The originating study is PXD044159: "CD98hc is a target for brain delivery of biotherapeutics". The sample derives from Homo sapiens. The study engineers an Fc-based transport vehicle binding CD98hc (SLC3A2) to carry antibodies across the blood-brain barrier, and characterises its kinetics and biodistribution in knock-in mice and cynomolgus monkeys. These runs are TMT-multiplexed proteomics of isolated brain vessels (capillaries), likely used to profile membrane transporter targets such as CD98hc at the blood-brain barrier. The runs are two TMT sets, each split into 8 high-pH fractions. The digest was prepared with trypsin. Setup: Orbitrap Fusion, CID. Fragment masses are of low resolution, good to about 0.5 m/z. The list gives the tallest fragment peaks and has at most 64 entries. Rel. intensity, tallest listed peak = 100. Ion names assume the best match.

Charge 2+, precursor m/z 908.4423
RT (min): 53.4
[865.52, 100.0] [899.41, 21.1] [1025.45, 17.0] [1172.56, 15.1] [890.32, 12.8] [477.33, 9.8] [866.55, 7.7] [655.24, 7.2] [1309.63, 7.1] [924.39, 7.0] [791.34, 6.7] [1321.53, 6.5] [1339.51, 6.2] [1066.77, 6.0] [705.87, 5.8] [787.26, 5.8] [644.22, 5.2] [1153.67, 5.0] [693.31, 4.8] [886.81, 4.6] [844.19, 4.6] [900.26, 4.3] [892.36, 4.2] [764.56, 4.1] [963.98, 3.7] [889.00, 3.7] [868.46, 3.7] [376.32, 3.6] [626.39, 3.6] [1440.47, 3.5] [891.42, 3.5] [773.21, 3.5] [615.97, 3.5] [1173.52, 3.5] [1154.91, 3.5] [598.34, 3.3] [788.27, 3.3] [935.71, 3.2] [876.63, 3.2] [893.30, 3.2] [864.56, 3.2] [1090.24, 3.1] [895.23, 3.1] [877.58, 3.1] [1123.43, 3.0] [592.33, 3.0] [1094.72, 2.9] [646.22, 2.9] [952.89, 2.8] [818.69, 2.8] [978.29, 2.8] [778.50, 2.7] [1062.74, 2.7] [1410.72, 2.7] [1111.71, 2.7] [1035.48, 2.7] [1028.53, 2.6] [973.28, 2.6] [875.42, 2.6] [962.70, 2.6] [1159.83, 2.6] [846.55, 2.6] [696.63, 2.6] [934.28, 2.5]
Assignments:
- 376.32: y1
- 477.33: y2
- 592.33: y3
- 626.39: b5-H2O
- 644.22: b5
- 655.24: y9++
- 693.31: y4
- 705.87: y10++
- 773.21: b6-H2O
- 791.34: b6
- 892.36: b7
- 899.41: p-H2O++
- 924.39: y6
- 1025.45: y7
- 1123.43: b9
- 1172.56: y8
- 1173.52: y8 iso1
- 1309.63: y9
- 1321.53: b11-H2O
- 1339.51: b11
- 1410.72: y10
- 1440.47: b12
Leading candidate: EIYTHFTC[Carbamidomethyl]ATDTK[TMT6plex]
How sure: 0.99
Calculated mass: 1814.8712 Da
Precursor error: -0.6 ppm
Intensity explained: 37%
Bond coverage: 9 of 12
Neutral mass: 1814.870 Da
Order not shown by the fragments: E1-Y3, C8-A9